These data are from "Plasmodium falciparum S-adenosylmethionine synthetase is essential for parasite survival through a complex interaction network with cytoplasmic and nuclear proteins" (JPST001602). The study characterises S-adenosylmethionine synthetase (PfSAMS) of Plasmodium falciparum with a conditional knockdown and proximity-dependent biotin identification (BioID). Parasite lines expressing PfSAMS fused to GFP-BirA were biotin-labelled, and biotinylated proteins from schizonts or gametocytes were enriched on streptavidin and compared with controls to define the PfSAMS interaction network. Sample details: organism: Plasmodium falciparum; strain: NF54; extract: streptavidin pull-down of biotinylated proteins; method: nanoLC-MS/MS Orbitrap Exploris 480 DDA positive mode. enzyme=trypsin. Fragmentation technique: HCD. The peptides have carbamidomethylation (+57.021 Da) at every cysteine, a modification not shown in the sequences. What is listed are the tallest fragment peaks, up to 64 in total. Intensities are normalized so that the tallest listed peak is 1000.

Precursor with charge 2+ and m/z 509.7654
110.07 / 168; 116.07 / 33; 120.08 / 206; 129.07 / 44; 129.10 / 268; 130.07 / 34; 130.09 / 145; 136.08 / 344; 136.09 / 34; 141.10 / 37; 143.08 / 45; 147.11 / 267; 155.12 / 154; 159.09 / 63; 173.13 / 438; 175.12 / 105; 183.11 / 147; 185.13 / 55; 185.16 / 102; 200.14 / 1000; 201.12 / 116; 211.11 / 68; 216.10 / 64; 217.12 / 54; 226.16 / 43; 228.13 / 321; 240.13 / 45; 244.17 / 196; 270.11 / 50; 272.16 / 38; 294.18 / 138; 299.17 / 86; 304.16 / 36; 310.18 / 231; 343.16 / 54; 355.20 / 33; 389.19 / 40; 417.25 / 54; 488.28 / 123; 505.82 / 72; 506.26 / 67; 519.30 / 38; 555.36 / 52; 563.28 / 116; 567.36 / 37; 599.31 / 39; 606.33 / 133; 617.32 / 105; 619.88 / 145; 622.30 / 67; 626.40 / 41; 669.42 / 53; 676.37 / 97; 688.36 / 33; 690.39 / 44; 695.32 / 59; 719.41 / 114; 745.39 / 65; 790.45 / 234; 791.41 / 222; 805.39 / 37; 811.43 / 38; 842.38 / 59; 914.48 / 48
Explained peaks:
ion	m/z
y1 +K	147.11
y2 +F	294.18
y4 +PD	506.26
y5 +G	563.28
y6 +L	676.37
b2 +NL	228.13
b3 +D	343.16
y1-H2O	129.10
y1-NH3	130.09
b2-NH3	211.11
a2	200.14
int. GPD	270.11
immonium F	120.08
Putative peptide: NLDLGPDFK
Match confidence: 99%
Modifications: none
Monoisotopic mass: 1017.5131 Da
Intensity explained: 37%
Bond coverage: 6 of 8
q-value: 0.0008
Order taken from the database: N1-L2, P6-D7
Probable second peptide in the scan: NLALSFQPK/2 at m/z 509.29, with y2 244.17, b3 299.17, y4 519.30, y5 606.33, y6 719.41, y7 790.45